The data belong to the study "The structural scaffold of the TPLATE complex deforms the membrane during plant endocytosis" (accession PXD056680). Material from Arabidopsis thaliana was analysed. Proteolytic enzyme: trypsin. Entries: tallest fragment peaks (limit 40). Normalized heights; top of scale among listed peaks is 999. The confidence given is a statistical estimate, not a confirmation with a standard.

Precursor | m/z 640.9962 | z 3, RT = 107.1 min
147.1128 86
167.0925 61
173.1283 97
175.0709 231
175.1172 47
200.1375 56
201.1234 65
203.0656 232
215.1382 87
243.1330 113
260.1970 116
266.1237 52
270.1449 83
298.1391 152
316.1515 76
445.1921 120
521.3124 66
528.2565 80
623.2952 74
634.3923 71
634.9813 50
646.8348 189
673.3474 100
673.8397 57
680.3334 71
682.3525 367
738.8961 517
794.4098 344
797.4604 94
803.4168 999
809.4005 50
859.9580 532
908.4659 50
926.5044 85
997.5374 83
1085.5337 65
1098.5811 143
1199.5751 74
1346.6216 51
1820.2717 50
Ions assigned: {"y1": 147.1128, "y2": 260.1970, "y4": 521.3124, "y5": 634.3923, "y6": 797.4604, "y7": 926.5044, "y8": 997.5374, "y9": 1098.5811, "y10²⁺": 646.8348, "y11²⁺": 682.3525, "y12²⁺": 738.8961, "y13²⁺": 803.4168, "y14²⁺": 859.9580, "b2": 203.0656, "b3": 316.1515, "b4": 445.1921, "y11-H2O²⁺": 673.3474, "y11-NH3²⁺": 673.8397, "y13-H2O²⁺": 794.4098, "b3-H2O": 298.1391, "a2": 175.0709, "internal SL-CO": 173.1283, "internal SL": 201.1234, "internal LE-CO": 215.1382, "internal LE": 243.1330, "internal AH[Carbamidomethyl]": 266.1237}
ID: DSLEIAH[Carbamidomethyl]TAEYLNFLK, probability 90%
Modifications: carbamidomethylation on H7
Molecular formula: C87H133N21O28
Monoisotopic mass: 1919.9629 Da
Mass error: +2.0 ppm
Measured neutral mass: 1919.967 Da